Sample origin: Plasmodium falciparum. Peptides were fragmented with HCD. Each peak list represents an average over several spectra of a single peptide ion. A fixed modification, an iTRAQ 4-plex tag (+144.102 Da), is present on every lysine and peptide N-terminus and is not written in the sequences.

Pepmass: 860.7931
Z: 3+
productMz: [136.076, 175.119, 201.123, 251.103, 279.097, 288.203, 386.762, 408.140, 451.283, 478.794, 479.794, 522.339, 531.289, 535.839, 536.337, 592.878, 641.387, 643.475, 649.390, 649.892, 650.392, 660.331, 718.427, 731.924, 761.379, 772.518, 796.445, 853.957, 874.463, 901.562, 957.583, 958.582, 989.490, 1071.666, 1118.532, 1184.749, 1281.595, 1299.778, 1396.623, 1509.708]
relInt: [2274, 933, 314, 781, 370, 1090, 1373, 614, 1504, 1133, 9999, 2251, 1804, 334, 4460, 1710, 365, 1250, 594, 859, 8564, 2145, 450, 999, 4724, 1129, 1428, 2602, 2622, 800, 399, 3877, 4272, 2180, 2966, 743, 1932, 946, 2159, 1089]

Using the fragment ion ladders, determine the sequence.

The precursor appears at m/z 860.7931 with charge 3+; its neutral mass is 2579.357 Da.

Starting from water plus a proton (19.018), the y series reads from the C-terminus:
y1 175.119: +156.101 = R
y2 288.203: +113.084 = L/I
y4 531.289: +243.086 = a mass that would fit D + Q, or E + N, or G + W
y5 660.331: +129.042 = E
y6 761.379: +101.048 = T
y7 874.463: +113.084 = L/I
y8 989.490: +115.027 = D
y9 1118.532: +129.042 = E
y10 1281.595: +163.063 = Y
y11 1396.623: +115.028 = D
y12 1509.708: +113.085 = L/I
The gap from the last y ion to the whole peptide (MH+) is 1070.66, which corresponds to a gap (residues unknown)

b ions, from the N-terminus, starting at a proton (1.007):
b 643.475: +642.468 = a gap (residues unknown)
b 772.518: +129.043 = E
b 901.562: +129.044 = E
b 958.582: +57.020 = G
b 1071.666: +113.084 = L/I
b 1184.749: +113.083 = L/I
b 1299.778: +115.029 = D

Putting the steps together: (642.468 Da)EEGLLDYEDLTE(243.086 Da)LR. This is not a full sequence. Read L as L or I.

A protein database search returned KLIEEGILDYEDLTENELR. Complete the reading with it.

Gap 642.468 -> (+144.10)-K(+144.10)LI (642.467)
Gap 243.086 -> NE (243.086)
Total: 2579.357 Da calculated, 2579.357 Da from the precursor.

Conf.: 99%
Assignments: 175.119 y1+ +R, 288.203 y2+ +L, 531.289 y4+ +NE, 660.331 y5+ +E, 761.379 y6+ +T, 874.463 y7+ +L, 989.490 y8+ +D, 1118.532 y9+ +E, 1281.595 y10+ +Y, 1396.623 y11+ +D, 1509.708 y12+ +L, 643.475 b3+ +KLI, 772.518 b4+ +E, 386.762 b4++, 901.562 b5+ +E, 451.283 b5++, 958.582 b6+ +G, 479.794 b6++, 1071.666 b7+ +I, 536.337 b7++, 1184.749 b8+ +L, 592.878 b8++, 1299.778 b9+ +D, 650.392 b9++, 731.924 b10++ +Y, 796.445 b11++ +E, 853.957 b12++ +D, 641.387 b9-H2O++, 251.103 int. DY-CO, 279.097 int. DY, 408.140 int. DYE, 136.076 immonium Y